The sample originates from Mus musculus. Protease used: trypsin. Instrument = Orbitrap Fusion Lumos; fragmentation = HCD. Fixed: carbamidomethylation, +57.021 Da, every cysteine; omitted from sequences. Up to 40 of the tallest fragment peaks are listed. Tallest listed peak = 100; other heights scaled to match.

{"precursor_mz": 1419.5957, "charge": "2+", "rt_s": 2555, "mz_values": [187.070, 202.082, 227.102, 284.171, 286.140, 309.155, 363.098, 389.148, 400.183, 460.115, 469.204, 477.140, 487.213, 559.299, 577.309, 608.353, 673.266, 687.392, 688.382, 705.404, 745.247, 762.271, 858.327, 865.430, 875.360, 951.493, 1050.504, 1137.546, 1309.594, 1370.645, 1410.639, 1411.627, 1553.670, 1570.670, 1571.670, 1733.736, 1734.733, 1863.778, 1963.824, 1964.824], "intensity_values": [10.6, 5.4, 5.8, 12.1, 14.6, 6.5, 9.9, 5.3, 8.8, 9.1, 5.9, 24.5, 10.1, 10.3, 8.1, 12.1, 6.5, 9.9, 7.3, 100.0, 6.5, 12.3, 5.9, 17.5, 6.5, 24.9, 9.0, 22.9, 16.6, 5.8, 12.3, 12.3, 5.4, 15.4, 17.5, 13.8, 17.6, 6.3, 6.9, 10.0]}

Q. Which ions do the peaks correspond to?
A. 284.17 y2 +HK, 608.35 y5 +PNL, 705.40 y6 +P, 865.43 y7 +C, 1050.50 y9 +GQ, 1137.55 y10 +S, 1309.59 y12 +GD, 1410.64 y13 +T, 1570.67 y14 +C, 1733.74 y15 +Y, 1963.82 y17 +TE, 187.07 b2 +DA, 286.14 b3 +V, 400.18 b4 +N, 487.21 b5 +S, 762.27 b7 +CD, 875.36 b8 +I, 688.38 y6-17, 469.20 b5-18, 745.25 b7-17, 858.33 b8-17, 202.08 internal NS, 309.16 internal PPN, 363.10 internal SCD, 389.15 internal CDI, 477.14 internal NSCD, 559.30 internal PPNLH, 1571.67 y14 iso1, 1734.73 y15 iso1, 1964.82 y17 iso1

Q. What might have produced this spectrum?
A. DAVNSCDITEYCTGDSGQCPPNLHK
Assignment confidence: 99%

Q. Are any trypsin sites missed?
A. Zero missed sites.

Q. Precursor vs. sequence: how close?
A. The theoretical m/z is 1419.5918, which gives an error of +2.7 ppm.

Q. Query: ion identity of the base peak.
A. m/z 705.404 = y6; the last 6 residues (PPNLHK), charge 1+.